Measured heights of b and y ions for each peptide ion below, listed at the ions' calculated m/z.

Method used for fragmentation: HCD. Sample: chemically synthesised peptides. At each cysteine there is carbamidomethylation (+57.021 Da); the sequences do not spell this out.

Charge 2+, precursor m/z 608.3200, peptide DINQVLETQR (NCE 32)
-----
175.119  10 y1
229.118  19 b2
303.178  6 y2
343.161  14 b3
404.225  25 y3
437.243  1 y7(2+)
471.220  18 b4
494.265  2 y8(2+)
533.268  37 y4
570.288  8 b5
646.352  100 y5
745.420  53 y6
873.479  18 y7
987.522  22 y8
-----

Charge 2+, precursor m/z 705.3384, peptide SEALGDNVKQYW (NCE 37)
-----
205.097  22 y1
217.082  100 b2
288.119  60 b3
368.160  10 y2
401.203  2 b4
496.219  2 y3
573.251  1 b6
624.314  21 y4
687.294  2 b7
723.382  2 y5
786.363  5 b8
1009.474  5 y8
1042.516  7 b10
1122.558  1 y9
1205.580  1 b11
-----

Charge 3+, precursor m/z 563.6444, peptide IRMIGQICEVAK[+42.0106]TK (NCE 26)
-----
147.113  12 y1
201.120  9 b3(2+)
248.160  11 y2
294.689  10 y5(2+)
350.202  13 b6(2+)
406.744  4 b7(2+)
418.266  12 y3
439.226  28 y7(2+)
486.760  9 b8(2+)
489.303  33 y4
495.768  4 y8(2+)
514.317  10 b4
551.281  3 b9(2+)
571.338  8 b5
588.372  41 y5
699.397  100 b6
717.414  53 y6
788.421  5 y13(2+)
812.481  41 b7
877.445  61 y7
990.529  5 y8
1101.554  9 b9
-----

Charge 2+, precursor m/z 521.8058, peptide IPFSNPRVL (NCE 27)
-----
211.144  6 b2
358.213  2 b3
416.737  2 y7(2+)
456.259  5 b8(2+)
465.264  100 y8(2+)
484.324  6 y4
559.287  1 b5
598.367  4 y5
685.399  13 y6
832.468  17 y7
929.520  9 y8
-----

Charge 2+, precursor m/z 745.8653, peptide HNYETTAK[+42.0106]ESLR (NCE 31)
-----
175.119  8 y1
252.109  79 b2
288.203  2 y2
375.235  10 y3
415.172  13 b3
504.278  6 y4
544.215  11 b4
645.263  3 b5
674.383  10 y5
745.420  31 y6
817.348  2 b7
846.468  20 y7
947.516  47 y8
987.453  2 b8
1076.558  47 y9
1116.496  3 b9
1239.622  100 y10
1353.664  77 y11
-----

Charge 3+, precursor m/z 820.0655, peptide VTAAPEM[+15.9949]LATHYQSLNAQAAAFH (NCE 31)
-----
156.077  100 y1
201.123  40 b2
272.160  35 b3
303.145  56 y2
343.198  25 b4
374.182  26 y3
445.219  21 y4
516.257  19 y5
644.315  9 y6
715.352  12 y7
729.350  5 y13(2+)
779.873  4 y14(2+)
815.392  5 y15(2+)
829.412  16 b8
871.934  11 y16(2+)
872.422  9 b16(2+)
907.941  4 b17(2+)
942.479  5 y9
945.452  7 y17(2+)
1009.973  5 y18(2+)
1029.511  12 y10
1058.500  42 y19(2+)
1094.018  7 y20(2+)
1129.537  9 y21(2+)
1157.570  7 y11
1180.060  2 y22(2+)
1320.633  9 y12
1457.692  7 y13
1558.740  5 y14
1629.777  2 y15
-----

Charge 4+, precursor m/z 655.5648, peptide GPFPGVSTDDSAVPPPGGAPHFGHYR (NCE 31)
-----
155.081  6 b2
175.119  4 y1
302.150  5 b3
338.182  1 y2
340.169  1 y5(2+)
399.203  10 b4
431.548  38 y12(3+)
456.224  2 b5
457.225  6 y7(2+)
463.899  50 y13(3+)
475.241  1 y3
521.254  3 y9(2+)
532.263  9 y4
549.765  8 y10(2+)
555.293  9 b6
598.291  68 y11(2+)
642.325  2 b7
646.818  100 y12(2+)
679.331  9 y5
695.344  96 y13(2+)
744.878  1 y14(2+)
816.390  2 y6
858.399  2 b9
913.443  12 y7
973.426  2 b10
1060.458  5 b11
1098.523  3 y10
1131.495  19 b12
1195.576  19 y11
1230.564  5 b13
1292.628  3 y12
-----

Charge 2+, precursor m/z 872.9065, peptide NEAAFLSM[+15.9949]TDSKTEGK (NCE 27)
-----
147.113  8 y1
204.134  31 y2
244.093  38 b2
315.130  62 b3
386.167  54 b4
533.235  31 b5
646.320  23 b6
649.352  23 y6
680.327  15 y12(2+)
715.845  23 y13(2+)
751.364  46 y14(2+)
764.378  8 y7
815.885  15 y15(2+)
865.426  15 y8
1012.462  23 y9
1099.494  100 y10
1212.578  46 y11
1359.646  54 y12
1430.683  23 y13
1541.679  15 b14
-----

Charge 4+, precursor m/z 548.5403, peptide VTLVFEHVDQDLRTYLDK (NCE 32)
-----
147.113  26 y1
201.123  41 b2
262.140  16 y2
314.207  11 b3
375.224  6 y3
454.764  100 y7(2+)
501.591  10 y12(3+)
538.287  2 y4
544.606  5 y13(3+)
576.306  16 y9(2+)
593.628  39 y14(3+)
626.651  39 y15(3+)
633.820  13 y10(2+)
639.335  6 y5
664.346  35 y16(3+)
683.354  24 y11(2+)
698.029  23 y17(3+)
751.884  49 y12(2+)
795.436  1 y6
816.405  26 y13(2+)
826.446  2 b7
889.939  63 y14(2+)
908.520  8 y7
939.473  27 y15(2+)
1023.547  2 y8
1151.605  4 y9
1266.632  6 y10
1365.701  4 y11
-----

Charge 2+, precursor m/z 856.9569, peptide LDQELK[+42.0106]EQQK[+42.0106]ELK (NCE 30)
-----
147.113  17 y1
229.118  9 b2
260.197  22 y2
357.177  28 b3
389.239  13 y3
486.219  44 b4
557.809  3 y8(2+)
559.345  29 y4
599.304  12 b5
614.351  6 y9(2+)
687.404  20 y5
742.901  5 y11(2+)
769.409  10 b6
815.462  37 y6
898.452  3 b7
944.505  94 y7
1026.510  2 b8
1114.610  100 y8
1227.694  52 y9
1324.674  2 b10
1356.737  24 y10
-----

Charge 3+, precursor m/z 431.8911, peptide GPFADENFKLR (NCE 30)
-----
155.081  62 b2
175.119  37 y1
282.187  5 y4(2+)
288.203  100 y2
302.150  16 b3
339.208  10 y5(2+)
373.187  5 b4
403.730  2 y6(2+)
416.298  4 y3
461.243  6 y7(2+)
488.214  12 b5
496.762  7 y8(2+)
563.366  3 y4
570.296  9 y9(2+)
617.257  6 b6
618.822  3 y10(2+)
677.409  52 y5
806.452  22 y6
921.479  48 y7
992.516  16 y8
-----

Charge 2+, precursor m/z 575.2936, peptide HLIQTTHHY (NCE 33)
-----
251.150  100 b2
319.140  72 y2
364.234  21 b3
416.227  4 b7(2+)
450.222  3 y7(2+)
456.199  14 y3
484.757  19 b8(2+)
492.293  8 b4
557.247  8 y4
593.341  4 b5
658.294  9 y5
694.388  10 b6
786.353  15 y6
831.447  31 b7
899.437  92 y7
1012.521  30 y8
-----

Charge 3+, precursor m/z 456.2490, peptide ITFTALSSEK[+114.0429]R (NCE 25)
-----
175.119  6 y1
215.139  41 b2
317.169  9 y4(2+)
360.685  16 y5(2+)
417.257  15 y2
452.746  12 y7(2+)
463.255  3 b4
503.270  27 y8(2+)
534.292  16 b5
546.299  18 y3
576.804  55 y9(2+)
627.328  41 y10(2+)
633.331  48 y4
647.376  3 b6
720.363  100 y5
833.448  29 y6
904.485  28 y7
1005.532  16 y8
-----

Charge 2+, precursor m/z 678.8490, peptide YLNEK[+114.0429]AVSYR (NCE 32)
-----
175.119  12 y1
277.155  23 b2
338.182  10 y2
391.198  11 b3
419.233  5 y6(2+)
425.214  55 y3
483.754  10 y7(2+)
520.240  5 b4
524.283  38 y4
540.775  13 y8(2+)
595.320  82 y5
597.317  5 y9(2+)
762.378  3 b5
833.415  3 b6
837.458  47 y6
932.484  3 b7
966.500  46 y7
1080.543  100 y8
1193.627  6 y9
-----